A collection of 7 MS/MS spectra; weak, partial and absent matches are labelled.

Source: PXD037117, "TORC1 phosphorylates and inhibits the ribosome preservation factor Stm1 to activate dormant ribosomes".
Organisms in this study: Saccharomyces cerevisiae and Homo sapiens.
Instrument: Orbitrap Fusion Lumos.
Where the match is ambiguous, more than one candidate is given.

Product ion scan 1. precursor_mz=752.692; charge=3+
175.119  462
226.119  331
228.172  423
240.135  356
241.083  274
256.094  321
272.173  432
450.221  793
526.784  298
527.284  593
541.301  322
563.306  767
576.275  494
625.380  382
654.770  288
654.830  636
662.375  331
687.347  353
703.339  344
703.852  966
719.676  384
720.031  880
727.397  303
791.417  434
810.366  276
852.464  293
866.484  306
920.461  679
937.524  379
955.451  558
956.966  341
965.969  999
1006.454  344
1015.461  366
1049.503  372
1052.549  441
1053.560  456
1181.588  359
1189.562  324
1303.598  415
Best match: VKEEQLKNS(+79.97)AEEEVLSSEK
Confidence in the match: 99%
Explained intensity: 41% | Bond coverage: 9 of 18 | Observed mass: 2255.054 Da | Order not shown by the fragments: E3-L6, K7-A10, S16-K19
Identified fragments: 228.172 = b2, 450.221 = y4, 563.306 = y5, 662.375 = y6, 719.676 = y18+++, 720.031 = p-H3PO4+++, 727.397 = b6, 791.417 = y7, 920.461 = y8, 965.969 = y17-H3PO4++, 1006.454 = y17-NH3++, 1049.503 = y9, 1189.562 = b10-H2O, 1303.598 = y12-H3PO4

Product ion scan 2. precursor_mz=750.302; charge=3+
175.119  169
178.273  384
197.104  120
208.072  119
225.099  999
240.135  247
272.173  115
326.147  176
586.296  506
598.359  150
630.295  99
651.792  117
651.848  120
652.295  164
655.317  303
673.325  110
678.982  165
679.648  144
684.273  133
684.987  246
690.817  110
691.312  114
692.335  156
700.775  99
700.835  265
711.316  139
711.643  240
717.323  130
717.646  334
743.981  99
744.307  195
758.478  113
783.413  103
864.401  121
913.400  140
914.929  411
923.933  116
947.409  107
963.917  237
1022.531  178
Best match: not identified
Observed mass: 2247.884 Da

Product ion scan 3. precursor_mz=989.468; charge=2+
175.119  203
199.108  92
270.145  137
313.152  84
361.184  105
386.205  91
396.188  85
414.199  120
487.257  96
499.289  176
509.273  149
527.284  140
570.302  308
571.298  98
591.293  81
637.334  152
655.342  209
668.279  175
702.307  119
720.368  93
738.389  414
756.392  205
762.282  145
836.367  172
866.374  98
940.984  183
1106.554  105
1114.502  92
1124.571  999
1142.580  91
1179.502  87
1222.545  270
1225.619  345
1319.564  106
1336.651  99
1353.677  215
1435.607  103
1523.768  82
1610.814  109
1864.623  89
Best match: TPASGLQTPTSTPAPGS(+79.97)ATR
Confidence in the match: 65%
Close rivals: TPASGLQTPTSTPAPGSAT(+79.97)R (confidence 35%)
Localization is not certain.
Observed mass: 1976.921 Da
Identified fragments for the leading candidate: 175.119 = y1, 199.108 = b2, 270.145 = b3, 313.152 = int(PASG), 386.205 = a5, 396.188 = b5-H2O, 414.199 = b5, 499.289 = a6, 509.273 = b6-H2O, 527.284 = b6, 570.302 = y6-H3PO4, 571.298 = y6-H3PO4 iso1, 637.334 = b7-H2O, 655.342 = b7, 668.279 = y6, 756.392 = b8, 836.367 = y8, 1124.571 = b12-H2O, 1142.580 = b12, 1222.545 = y12, 1225.619 = y13-H3PO4, 1353.677 = y14-H3PO4, 1610.814 = y17-H3PO4

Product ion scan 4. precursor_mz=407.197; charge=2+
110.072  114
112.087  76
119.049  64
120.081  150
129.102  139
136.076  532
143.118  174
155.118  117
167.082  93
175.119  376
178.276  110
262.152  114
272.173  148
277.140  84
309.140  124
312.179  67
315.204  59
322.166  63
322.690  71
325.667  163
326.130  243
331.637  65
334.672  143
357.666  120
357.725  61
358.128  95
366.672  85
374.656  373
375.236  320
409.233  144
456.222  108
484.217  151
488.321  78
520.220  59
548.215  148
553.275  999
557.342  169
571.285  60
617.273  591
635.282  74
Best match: unidentified
Observed mass: 812.379 Da

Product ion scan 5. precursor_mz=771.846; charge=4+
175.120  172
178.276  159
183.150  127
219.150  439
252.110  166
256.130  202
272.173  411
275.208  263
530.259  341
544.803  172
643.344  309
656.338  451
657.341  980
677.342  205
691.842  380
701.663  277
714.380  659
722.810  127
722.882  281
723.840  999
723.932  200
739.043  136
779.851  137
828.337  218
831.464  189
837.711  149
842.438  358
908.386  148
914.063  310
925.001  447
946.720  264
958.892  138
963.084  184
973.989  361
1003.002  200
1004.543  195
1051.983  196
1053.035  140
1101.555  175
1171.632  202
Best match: unidentified
Observed mass: 3083.355 Da

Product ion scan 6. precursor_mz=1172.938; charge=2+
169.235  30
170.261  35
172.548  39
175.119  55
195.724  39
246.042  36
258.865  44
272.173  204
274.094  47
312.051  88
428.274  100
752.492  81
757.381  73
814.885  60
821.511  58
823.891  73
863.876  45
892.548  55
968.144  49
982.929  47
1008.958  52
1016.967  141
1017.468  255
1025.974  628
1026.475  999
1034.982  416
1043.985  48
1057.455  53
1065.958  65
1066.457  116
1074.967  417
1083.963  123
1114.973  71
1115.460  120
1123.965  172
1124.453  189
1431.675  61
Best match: no reliable match
Observed mass: 2343.861 Da

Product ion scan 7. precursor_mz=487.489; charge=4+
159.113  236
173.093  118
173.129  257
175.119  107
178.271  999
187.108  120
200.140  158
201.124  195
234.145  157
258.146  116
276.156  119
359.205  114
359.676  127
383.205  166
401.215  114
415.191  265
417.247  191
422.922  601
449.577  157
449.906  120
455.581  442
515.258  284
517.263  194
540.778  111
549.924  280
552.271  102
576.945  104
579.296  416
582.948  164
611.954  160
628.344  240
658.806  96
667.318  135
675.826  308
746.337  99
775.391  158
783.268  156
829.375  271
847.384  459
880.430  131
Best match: LSVAKS(+79.97)NSSIDHLGSHSK
Confidence in the match: 45%
Close rivals: LSVAKSNS(+79.97)SIDHLGSHSK (confidence 45%); LSVAKSNSS(+79.97)IDHLGSHSK (confidence 5%)
Localization is not certain.
Observed mass: 1945.927 Da
Identified fragments for the leading candidate: 173.129 = a2, 201.124 = b2, 234.145 = y2, 258.146 = int(SVA), 383.205 = y7++, 515.258 = y5, 540.778 = y10++, 549.924 = y15+++, 582.948 = y16+++, 611.954 = y17+++, 628.344 = y6, 675.826 = y13-H3PO4++, 775.391 = y15-H3PO4++, 880.430 = y8